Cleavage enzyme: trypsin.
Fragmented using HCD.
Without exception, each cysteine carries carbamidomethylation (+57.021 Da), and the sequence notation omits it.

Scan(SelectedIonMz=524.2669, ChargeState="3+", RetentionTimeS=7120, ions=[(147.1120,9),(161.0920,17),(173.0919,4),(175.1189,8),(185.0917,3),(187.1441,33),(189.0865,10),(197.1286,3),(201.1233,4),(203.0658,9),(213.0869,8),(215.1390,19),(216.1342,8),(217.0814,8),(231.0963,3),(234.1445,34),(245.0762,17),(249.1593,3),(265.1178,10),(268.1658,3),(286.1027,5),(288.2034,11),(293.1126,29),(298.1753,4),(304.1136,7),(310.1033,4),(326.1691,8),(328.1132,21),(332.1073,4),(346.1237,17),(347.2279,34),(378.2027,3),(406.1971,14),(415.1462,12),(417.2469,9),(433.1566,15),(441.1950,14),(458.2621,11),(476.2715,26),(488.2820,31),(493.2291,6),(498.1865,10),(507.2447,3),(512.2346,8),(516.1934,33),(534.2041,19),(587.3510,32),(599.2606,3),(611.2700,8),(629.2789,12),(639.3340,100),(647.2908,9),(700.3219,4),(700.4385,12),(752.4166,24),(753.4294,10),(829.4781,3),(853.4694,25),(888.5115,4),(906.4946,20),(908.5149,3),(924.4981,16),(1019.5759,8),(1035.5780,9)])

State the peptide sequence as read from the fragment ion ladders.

The precursor is at m/z 524.2669, its charge is 3+, and its neutral mass is 1569.779 Da.

Start at 19.018 (water plus a proton) and follow the y series from the C-terminus:
y1 147.1120: +128.0942 = K
y2 234.1445: +87.0325 = S
y3 347.2279: +113.0834 = L/I
y4 476.2715: +129.0436 = E
y5 639.3340: +163.0625 = Y
y6 752.4166: +113.0826 = L/I
y7 853.4694: +101.0528 = T
y8 924.4981: +71.0287 = A
The whole peptide (MH+) lies 646.29 above the last y ion, matching a gap, left open

The b series goes from the N-terminus, and its starting value is a proton (1.007):
b2 189.0865: +188.0792 = a gap consistent with G + M, or S + T
b3 304.1136: +115.0271 = D
b4 433.1566: +129.0430 = E
b5 534.2041: +101.0475 = T
b6 647.2908: +113.0867 = L/I

Partial sequence: [188.0792 Da]DETLATLYELSK. Any L could be I.

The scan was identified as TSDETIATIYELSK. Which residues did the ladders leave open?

- TS: calculated 188.080, observed 188.0792
Whole peptide: calculated 1569.777 Da, measured 1569.779.

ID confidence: 0.99
Fragment ions: y5+ 639.3340, y3+ 347.2279, y2+ 234.1445, internal TI-CO 187.1441, b5-H2O+ 516.1934, internal YE 293.1126, y4+ 476.2715, y7+ 853.4694, y6+ 752.4166, internal DET-H2O 328.1132, y8-H2O+ 906.4946, internal TI 215.1390, b5+ 534.2041, a2+ 161.0920, internal DET 346.1237, internal DE 245.0762, y8+ 924.4981, b4+ 433.1566, internal IYE 406.1971, b6-H2O+ 629.2789, b4-H2O+ 415.1462, y4-H2O+ 458.2621, internal YE-CO 265.1178, b2+ 189.0865, b6+ 647.2908, y1+ 147.1120, internal SD 203.0658, internal ET-H2O 213.0869, y2-H2O+ 216.1342, internal DE-CO 217.0814, y9-H2O+ 1019.5759, b3+ 304.1136, internal YELS 493.2291, b3-H2O+ 286.1027, internal SDE 332.1073, internal AT 173.0919, internal LS 201.1233, internal ET 231.0963, internal TI-H2O 197.1286, internal TIY 378.2027, internal TIYE 507.2447